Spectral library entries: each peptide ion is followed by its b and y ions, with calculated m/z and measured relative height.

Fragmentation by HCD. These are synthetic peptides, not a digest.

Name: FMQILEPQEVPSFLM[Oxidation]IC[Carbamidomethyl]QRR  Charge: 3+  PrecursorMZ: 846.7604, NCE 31
175.119, 8 "y(1)"
279.116, 9 "b(2)"
407.175, 38 "b(3)"
520.259, 9 "b(4)"
633.343, 3 "b(5)"
662.337, 7 "y(10)^2"
711.871, 5 "y(11)^2"
762.385, 4 "b(6)"
776.392, 4 "y(12)^2"
888.948, 100 "y(14)^2"
953.469, 28 "y(15)^2"
1010.011, 41 "y(16)^2"
1066.553, 14 "y(17)^2"
1130.583, 9 "y(18)^2"

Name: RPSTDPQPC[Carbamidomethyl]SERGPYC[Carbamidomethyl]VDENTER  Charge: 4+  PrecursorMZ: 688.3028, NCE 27
175.119, 2 "y(1)"
254.161, 3 "b(2)"
279.138, 2 "b(5)^2"
304.162, 1 "y(2)"
327.664, 13 "b(6)^2"
341.193, 1 "b(3)"
382.164, 1 "y(6)^2"
391.693, 13 "b(7)^2"
405.209, 2 "y(3)"
431.699, 2 "y(7)^2"
440.220, 2 "b(8)^2"
442.241, 4 "b(4)"
511.714, 2 "y(8)^2"
519.252, 6 "y(4)"
557.268, 98 "b(5)"
563.751, 1 "b(10)^2"
576.930, 1 "b(15)^3"
630.274, 2 "b(16)^3"
648.295, 10 "y(5)"
654.321, 12 "b(6)"
656.944, 71 "y(16)^3"
706.323, 1 "b(12)^2"
731.981, 7 "y(18)^3"
734.833, 1 "b(13)^2"
748.333, 2 "y(12)^2"
763.322, 18 "y(6)"
782.379, 37 "b(7)"
812.855, 2 "y(13)^2"
856.371, 14 "y(14)^2"
862.390, 7 "y(7)"
864.892, 4 "b(15)^2"
936.386, 12 "y(15)^2"
944.907, 4 "b(16)^2"
984.912, 100 "y(16)^2"
994.441, 1 "b(17)^2"
1022.421, 1 "y(8)"
1051.955, 1 "b(18)^2"

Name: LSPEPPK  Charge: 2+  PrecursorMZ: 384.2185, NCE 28
147.113, 13 "y(1)"
201.123, 36 "b(2)"
244.166, 7 "y(2)"
284.160, 91 "y(5)^2"
327.676, 6 "y(6)^2"
341.218, 100 "y(3)"
470.261, 4 "y(4)"
567.314, 54 "y(5)"
654.346, 16 "y(6)"

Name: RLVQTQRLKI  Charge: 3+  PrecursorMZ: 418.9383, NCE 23
132.102, 19 "y(1)"
249.163, 4 "b(4)^2"
260.197, 4 "y(2)"
270.192, 3 "b(2)"
299.687, 1 "b(5)^2"
369.261, 9 "b(3)"
379.748, 3 "y(6)^2"
441.767, 10 "b(7)^2"
497.319, 9 "b(4)"
498.309, 16 "b(8)^2"
529.382, 3 "y(4)"
549.853, 2 "y(9)^2"
562.357, 100 "b(9)^2"
598.367, 6 "b(5)"
657.441, 5 "y(5)"
758.488, 7 "y(6)"

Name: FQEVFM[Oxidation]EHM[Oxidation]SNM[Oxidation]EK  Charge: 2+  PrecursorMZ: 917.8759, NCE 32
147.113, 7 "y(1)"
276.134, 100 "b(2)"
405.177, 97 "b(3)"
423.191, 10 "y(3)"
454.684, 1 "y(7)^2"
504.245, 24 "b(4)"
519.205, 1 "y(8)^2"
537.234, 6 "y(4)"
592.723, 1 "y(9)^2"
624.266, 17 "y(5)"
651.314, 5 "b(5)"
666.257, 6 "y(10)^2"
706.784, 1 "b(11)^2"
715.791, 6 "y(11)^2"
771.301, 16 "y(6)"
798.349, 3 "b(6)"
908.360, 13 "y(7)"
927.392, 2 "b(7)"
1037.403, 9 "y(8)"
1064.451, 5 "b(8)"
1184.438, 6 "y(9)"
1211.486, 2 "b(9)"
1331.506, 11 "y(10)"
1412.561, 2 "b(11)"
1430.575, 4 "y(11)"
1559.596, 4 "b(12)"
1559.617, 4 "y(12)"

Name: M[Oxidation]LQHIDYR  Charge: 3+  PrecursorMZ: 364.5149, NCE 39
175.119, 22 "y(1)"
261.127, 1 "b(2)"
320.168, 1 "b(5)^2"
338.182, 100 "y(2)"
352.180, 3 "y(5)^2"
389.185, 8 "b(3)"
453.209, 19 "y(3)"
566.293, 9 "y(4)"
703.352, 4 "y(5)"

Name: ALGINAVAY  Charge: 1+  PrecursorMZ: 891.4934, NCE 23
182.081, 1 "y(1)"
185.128, 1 "b(2)"
242.150, 3 "b(3)"
253.118, 1 "y(2)"
352.187, 1 "y(3)"
355.234, 6 "b(4)"
423.224, 1 "y(4)"
469.277, 14 "b(5)"
537.267, 8 "y(5)"
540.314, 40 "b(6)"
639.382, 100 "b(7)"
650.351, 2 "y(6)"
707.372, 4 "y(7)"
710.420, 51 "b(8)"
820.456, 1 "y(8)"